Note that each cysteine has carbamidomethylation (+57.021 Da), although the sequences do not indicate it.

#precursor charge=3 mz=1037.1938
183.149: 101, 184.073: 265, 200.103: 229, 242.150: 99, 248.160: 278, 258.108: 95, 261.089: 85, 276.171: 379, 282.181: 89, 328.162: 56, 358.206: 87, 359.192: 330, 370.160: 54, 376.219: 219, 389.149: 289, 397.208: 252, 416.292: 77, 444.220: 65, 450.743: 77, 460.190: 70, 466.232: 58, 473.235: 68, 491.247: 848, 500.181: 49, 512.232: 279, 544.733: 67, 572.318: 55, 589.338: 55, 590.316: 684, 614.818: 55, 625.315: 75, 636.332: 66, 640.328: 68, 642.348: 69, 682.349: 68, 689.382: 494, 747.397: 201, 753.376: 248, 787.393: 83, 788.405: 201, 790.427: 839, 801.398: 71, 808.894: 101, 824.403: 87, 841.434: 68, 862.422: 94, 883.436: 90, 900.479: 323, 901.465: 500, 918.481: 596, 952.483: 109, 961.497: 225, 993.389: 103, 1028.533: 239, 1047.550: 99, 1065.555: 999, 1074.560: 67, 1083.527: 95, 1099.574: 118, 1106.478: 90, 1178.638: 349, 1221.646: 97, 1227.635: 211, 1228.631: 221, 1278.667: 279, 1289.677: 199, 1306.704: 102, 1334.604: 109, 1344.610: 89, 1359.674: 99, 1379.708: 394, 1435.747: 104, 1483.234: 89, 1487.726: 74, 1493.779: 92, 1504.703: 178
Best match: N(deam)SERDATMSILDIGLLTGFIVDTDDLKR (0.70); alternatively something else (0.30)
Measured neutral mass: 3108.560 Da
What each peak is: 416.292 (y3), 747.397 (y6), 862.422 (y7), 961.497 (y8), 1074.560 (y9), 1221.646 (y10), 1278.667 (y11), 1379.708 (y12), 993.389 (b9), 1106.478 (b10), 1334.604 (b12), 1504.703 (b14), 544.733 (b10-H2O++)

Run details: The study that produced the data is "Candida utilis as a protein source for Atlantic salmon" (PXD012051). organism=Salmo salar. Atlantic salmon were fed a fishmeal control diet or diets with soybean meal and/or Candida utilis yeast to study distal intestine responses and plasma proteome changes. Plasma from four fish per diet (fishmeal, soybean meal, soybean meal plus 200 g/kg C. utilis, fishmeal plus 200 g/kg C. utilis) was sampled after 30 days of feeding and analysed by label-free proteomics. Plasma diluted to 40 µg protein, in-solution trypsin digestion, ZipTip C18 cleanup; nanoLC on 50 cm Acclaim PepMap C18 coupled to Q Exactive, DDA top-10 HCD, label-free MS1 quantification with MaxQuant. Digested with trypsin. Run on Q Exactive.